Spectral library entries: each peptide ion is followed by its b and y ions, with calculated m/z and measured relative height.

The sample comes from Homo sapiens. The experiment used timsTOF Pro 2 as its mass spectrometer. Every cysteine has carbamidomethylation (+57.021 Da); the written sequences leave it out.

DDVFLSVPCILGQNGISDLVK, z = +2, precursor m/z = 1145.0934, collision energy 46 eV
330.130 48 b3+
359.265 34 y3+
474.292 24 y4+
477.198 61 b4+
561.324 28 y5+
590.282 100 b5+
677.314 85 b6+
731.430 13 y7+
776.383 76 b7+
845.473 66 y8+
1030.553 25 y10+
1143.637 55 y11+
1256.721 25 y12+
1259.634 24 b11+
1316.656 34 b12+
1513.804 87 y14+
1699.905 19 y16+

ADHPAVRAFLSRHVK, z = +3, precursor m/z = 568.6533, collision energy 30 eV
296.148 75 b6++
324.130 47 b3+
383.240 59 y3+
479.285 33 y8++
557.336 45 y9++
642.388 57 y11++
690.915 100 y12++
729.889 59 b13++
739.457 40 y6+
759.444 61 y13++
779.423 51 b14++
957.563 13 y8+

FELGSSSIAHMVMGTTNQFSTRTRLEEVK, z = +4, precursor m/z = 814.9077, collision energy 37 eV
277.118 100 b2+
390.202 37 b3+
447.224 89 b4+
515.254 16 b10++
534.256 40 b5+
773.452 62 y6+
933.987 89 y16++
999.507 77 y17++
1049.042 35 y18++
1114.562 74 y19++
1183.091 77 y20++

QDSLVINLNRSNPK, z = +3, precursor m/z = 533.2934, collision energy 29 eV
244.166 49 y2+
414.738 55 y7++
444.209 29 b4+
471.759 42 y8++
528.301 57 y9++
577.836 100 y10++
601.342 36 y5+
634.378 92 y11++
677.894 42 y12++
715.385 13 y6+
735.407 56 y13++
828.469 13 y7+
942.512 29 y8+
1055.596 46 y9+
1154.664 26 y10+

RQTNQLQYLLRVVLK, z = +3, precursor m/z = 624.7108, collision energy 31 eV
260.197 43 y2+
285.167 32 b2+
314.662 29 b5++
359.265 18 y3+
435.233 46 b7++
458.334 22 y4+
500.258 27 b4+
573.307 41 b9++
614.435 18 y5+
628.316 32 b5+
629.849 17 b10++
707.899 33 b11++
727.519 55 y6+
741.400 47 b6+
806.968 29 b13++
840.603 21 y7+
863.510 100 b14++
1003.666 24 y8+
1032.522 38 b8+
1131.725 10 y9+
1244.809 16 y10+